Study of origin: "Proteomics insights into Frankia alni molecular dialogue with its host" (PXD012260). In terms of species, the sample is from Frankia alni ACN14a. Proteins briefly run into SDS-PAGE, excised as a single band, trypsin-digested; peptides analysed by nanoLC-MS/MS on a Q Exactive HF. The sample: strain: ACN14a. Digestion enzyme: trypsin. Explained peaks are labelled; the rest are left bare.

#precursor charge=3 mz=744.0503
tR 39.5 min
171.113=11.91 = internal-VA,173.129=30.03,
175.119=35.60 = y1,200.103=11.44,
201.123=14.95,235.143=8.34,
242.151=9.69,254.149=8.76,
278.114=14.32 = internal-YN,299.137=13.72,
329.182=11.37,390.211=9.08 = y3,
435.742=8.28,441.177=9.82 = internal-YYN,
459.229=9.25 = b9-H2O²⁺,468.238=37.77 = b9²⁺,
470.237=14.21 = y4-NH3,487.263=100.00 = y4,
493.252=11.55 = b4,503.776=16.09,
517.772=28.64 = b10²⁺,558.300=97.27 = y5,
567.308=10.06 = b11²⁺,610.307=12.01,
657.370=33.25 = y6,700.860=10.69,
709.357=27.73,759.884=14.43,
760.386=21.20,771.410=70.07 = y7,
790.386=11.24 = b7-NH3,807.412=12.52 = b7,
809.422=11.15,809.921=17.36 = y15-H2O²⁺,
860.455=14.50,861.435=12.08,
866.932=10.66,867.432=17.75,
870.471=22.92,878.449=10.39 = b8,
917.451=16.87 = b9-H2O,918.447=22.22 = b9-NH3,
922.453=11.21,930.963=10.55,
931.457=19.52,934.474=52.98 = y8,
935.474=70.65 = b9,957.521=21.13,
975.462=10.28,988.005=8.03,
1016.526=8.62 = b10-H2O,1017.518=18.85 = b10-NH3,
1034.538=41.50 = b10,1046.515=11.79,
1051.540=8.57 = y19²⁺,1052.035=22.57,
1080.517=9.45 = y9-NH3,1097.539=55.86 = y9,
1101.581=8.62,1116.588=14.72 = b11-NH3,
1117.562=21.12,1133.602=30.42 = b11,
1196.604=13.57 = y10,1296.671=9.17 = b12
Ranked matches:
* QNLHTNVAGVVYYNVAPSQR 0.99
Mods: none
Formula: C98H152N30O30
Monoisotopic mass: 2229.1291 Da
Matched intensity: 67%
Bond coverage: 14 of 19
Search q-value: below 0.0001
Measured neutral mass: 2229.129 Da